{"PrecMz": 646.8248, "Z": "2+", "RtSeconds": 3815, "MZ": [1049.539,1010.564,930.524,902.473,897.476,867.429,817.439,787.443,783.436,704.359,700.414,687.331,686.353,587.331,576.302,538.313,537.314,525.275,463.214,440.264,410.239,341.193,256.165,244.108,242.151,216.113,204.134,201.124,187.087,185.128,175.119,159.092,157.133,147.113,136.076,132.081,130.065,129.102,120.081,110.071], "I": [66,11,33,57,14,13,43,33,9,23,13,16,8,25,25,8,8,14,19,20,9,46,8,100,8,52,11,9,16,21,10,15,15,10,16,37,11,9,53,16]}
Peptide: GWFDSLFVH[Carbamidomethyl]K (likely)
Peak annotations: b2 = 244.108 | y8 = 1049.539 | y7 = 902.473 | imm F = 120.081 | a2 = 216.113 | y2 = 341.193 | y6 = 787.443 | y4 = 587.331 | y3 = 440.264 | imm H = 110.071 | imm W = 159.092 | y8(2+) = 525.275 | y5 = 700.414 | y1 = 147.113 | y1-18 = 129.102 | int. SL = 201.124

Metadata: The sample was taken from Scophthalmus maximus. Experimental condition: material: liver lipid droplets; time: 48 hours post-injection; treatment: PBS injection (control). Digestion enzyme: trypsin. MS/MS on Q Exactive HF, fragmentation by HCD.